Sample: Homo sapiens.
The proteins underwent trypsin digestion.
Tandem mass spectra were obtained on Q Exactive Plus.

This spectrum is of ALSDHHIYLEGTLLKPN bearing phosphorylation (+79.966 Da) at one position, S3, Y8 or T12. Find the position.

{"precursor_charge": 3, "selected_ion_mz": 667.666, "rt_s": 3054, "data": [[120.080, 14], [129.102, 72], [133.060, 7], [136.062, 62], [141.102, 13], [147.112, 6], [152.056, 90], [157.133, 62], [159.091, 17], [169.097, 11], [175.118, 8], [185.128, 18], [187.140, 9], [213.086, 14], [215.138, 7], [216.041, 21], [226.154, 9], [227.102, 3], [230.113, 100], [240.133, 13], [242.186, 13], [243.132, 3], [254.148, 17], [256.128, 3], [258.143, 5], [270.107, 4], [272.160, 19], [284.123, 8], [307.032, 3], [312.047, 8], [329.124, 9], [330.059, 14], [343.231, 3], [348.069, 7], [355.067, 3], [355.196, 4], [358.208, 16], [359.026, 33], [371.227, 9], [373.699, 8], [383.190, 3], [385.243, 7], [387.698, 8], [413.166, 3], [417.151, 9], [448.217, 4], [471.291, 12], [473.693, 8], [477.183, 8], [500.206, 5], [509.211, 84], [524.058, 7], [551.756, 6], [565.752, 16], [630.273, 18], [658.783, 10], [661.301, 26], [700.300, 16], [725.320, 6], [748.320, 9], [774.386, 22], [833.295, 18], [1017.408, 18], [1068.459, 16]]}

site: Y8 | peptide: ALSDHHIY[Phospho]LEGTLLKPN. What is seen for b8^2+ at 509.211, b10^2+ at 630.273 and b8 at 1017.408 fits Y8 and does not fit T12. Putting the modification on Y8 matches b3 at 272.160, b6 at 661.301 and b7 at 774.386; putting it on S3 does not.

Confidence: 0.99
Explained peaks:
133.06 y1 +N
230.11 y2 +P
358.21 y3 +K
471.29 y4 +L
185.13 b2 +AL
272.16 b3 +S
661.30 b6 +DHH
774.39 b7 +I
387.70 b7^2+
1017.41 b8 +Y[Phospho]
509.21 b8^2+
565.75 b9^2+ +L
630.27 b10^2+ +E
658.78 b11^2+ +G
213.09 y2-NH3
254.15 b3-H2O
500.21 b8-H2O^2+
700.30 b12-H2O^2+
157.13 a2
215.14 internal-TL
226.15 internal-KP
242.19 internal-LK
243.13 internal-LE
385.24 internal-GTLL
477.18 internal-SDHH
216.04 imm. Y(ph)